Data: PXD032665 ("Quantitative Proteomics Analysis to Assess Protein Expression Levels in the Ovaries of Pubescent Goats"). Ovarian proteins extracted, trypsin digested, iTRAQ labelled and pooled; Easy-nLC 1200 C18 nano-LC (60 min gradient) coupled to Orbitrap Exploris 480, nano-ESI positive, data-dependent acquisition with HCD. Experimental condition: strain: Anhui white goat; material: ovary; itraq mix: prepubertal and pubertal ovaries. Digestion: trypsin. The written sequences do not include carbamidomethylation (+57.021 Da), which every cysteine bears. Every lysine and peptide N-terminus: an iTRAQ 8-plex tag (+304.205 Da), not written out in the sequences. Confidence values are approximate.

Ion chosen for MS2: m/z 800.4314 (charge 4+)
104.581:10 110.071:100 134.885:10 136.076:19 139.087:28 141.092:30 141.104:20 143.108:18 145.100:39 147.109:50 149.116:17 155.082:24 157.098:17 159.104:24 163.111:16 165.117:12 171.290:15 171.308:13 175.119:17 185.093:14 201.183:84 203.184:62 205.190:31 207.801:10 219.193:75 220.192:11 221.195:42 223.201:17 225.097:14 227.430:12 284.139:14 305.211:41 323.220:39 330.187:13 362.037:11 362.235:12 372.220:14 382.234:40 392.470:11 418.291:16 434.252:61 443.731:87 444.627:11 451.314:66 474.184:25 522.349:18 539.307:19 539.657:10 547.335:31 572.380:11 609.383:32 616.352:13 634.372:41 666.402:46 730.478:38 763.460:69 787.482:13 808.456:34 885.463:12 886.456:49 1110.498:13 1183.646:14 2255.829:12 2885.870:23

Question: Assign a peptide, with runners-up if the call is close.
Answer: EISHDPSLKPWTASYDPGSAK
Conf.: confident, 99%

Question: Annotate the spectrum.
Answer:
y1+: 451.314
y2+: 522.349
y3+: 609.383
y4+: 666.402
y5+: 763.460
y5++: 382.234
b1+: 434.252
b2+: 547.335
b3+: 634.372
b5+: 886.456
b5++: 443.731
b8+: 1183.646
b9++: 808.456
b9+++: 539.307
b3-H2O+: 616.352
internal PG: 155.082
internal SH: 225.097
internal PW: 284.139
Imm-H: 110.071
Imm-Y: 136.076
tag ion: 305.211

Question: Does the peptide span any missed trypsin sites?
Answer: No, none.

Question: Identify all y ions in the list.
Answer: y1, y2, y3, y4 and y5.